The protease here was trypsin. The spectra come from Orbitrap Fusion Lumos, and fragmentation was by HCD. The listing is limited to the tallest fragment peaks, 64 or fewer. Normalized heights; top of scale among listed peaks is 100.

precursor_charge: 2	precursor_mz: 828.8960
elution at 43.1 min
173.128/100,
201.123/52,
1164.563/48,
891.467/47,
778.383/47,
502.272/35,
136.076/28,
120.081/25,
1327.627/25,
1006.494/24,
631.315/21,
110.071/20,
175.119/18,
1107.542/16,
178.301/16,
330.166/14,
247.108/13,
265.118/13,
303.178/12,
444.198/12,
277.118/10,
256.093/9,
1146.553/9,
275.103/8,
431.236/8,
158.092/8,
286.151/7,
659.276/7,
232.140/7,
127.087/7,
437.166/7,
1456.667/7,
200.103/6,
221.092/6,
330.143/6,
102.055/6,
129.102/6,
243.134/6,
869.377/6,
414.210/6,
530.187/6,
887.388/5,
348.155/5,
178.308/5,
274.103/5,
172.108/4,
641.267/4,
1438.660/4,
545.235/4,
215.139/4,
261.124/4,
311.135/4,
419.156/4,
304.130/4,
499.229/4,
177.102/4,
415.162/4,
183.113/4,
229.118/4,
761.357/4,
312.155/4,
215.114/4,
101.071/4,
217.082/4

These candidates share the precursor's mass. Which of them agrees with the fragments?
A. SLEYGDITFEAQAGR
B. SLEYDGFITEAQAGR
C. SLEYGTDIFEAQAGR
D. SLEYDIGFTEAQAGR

Option C, SLEYGTDIFEAQAGR. Looking at matched b and y ions, we get 13 for A, 11 for B, 15 for C and 11 for D.

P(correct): 99%
Identified fragments:
* 173.128 = a2
* 201.123 = b2
* 1164.563 = y11
* 891.467 = y8
* 778.383 = y7
* 502.272 = y5
* 136.076 = imm Y
* 120.081 = imm F
* 1327.627 = y12
* 1006.494 = y9
* 631.315 = y6
* 175.119 = y1
* 1107.542 = y10
* 330.166 = b3
* 303.178 = y3
* 277.118 = internal FE
* 256.093 = internal GTD-H2O
* 1146.553 = y11-H2O
* 431.236 = y4
* 158.092 = y1-NH3
* 286.151 = y3-NH3
* 232.140 = y2
* 437.166 = internal YGTD
* 1456.667 = y13
* 200.103 = internal AQ
* 221.092 = internal YG
* 330.143 = internal FEA-H2O
* 102.055 = imm E
* 243.134 = internal LE
* 414.210 = y4-NH3
* 348.155 = internal FEA
* 274.103 = internal GTD
* 172.108 = internal AQ-CO
* 1438.660 = y13-H2O
* 215.139 = internal LE-CO
* 183.113 = b2-H2O
* 229.118 = internal DI
* 761.357 = y7-NH3
* 312.155 = b3-H2O
* 215.114 = y2-NH3
* 101.071 = imm Q
* 217.082 = internal TD